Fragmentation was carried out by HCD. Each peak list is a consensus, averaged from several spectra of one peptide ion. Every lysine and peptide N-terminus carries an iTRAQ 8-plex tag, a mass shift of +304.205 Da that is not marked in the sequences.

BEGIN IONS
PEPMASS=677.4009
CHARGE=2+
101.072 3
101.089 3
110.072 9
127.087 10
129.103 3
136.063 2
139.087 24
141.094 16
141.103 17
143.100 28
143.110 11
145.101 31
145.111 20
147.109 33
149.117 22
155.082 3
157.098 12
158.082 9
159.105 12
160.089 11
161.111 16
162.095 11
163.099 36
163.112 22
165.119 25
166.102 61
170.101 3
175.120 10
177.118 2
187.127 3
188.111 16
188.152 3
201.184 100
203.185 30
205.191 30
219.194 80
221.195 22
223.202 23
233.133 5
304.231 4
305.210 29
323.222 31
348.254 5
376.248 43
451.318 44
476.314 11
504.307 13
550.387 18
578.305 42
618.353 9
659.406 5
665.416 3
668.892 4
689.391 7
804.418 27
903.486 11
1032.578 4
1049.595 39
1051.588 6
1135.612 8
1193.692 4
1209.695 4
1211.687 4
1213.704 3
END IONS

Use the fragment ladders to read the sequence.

With a charge of 2+, the precursor at m/z 677.4009 amounts to 1352.787 Da as a neutral molecule.

From the C-terminus, the y series, with water plus one proton (19.018) as its origin:
y1 451.318: +432.300 = K(+304.21)
y2 550.387: +99.069 = V
y3 665.416: +115.029 = D
Last y ion to whole peptide (MH+): 688.38 = an unassigned stretch

b ions, from the N-terminus, starting at a proton (1.007):
b1 376.248: +375.241 = A with the terminal +304.21
b2 504.307: +128.059 = Q
b3 618.353: +114.046 = N
b4 689.391: +71.038 = A
b5 804.418: +115.027 = D
b6 903.486: +99.068 = V
Final b -> MH+ less water: 432.30 = K(+304.21)

This spectrum was matched to AQNADVK, which has a computed mass of 1352.787 Da.

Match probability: 99%
Peak identities:
451.318: y(1)
550.387: y(2)
665.416: y(3)
376.248: b(1)
504.307: b(2)
618.353: b(3)
689.391: b(4)
804.418: b(5)
903.486: b(6)
348.254: a(1)
476.314: a(2)
668.892: p-NH3++
101.072: imm Q
305.210: cleaved tag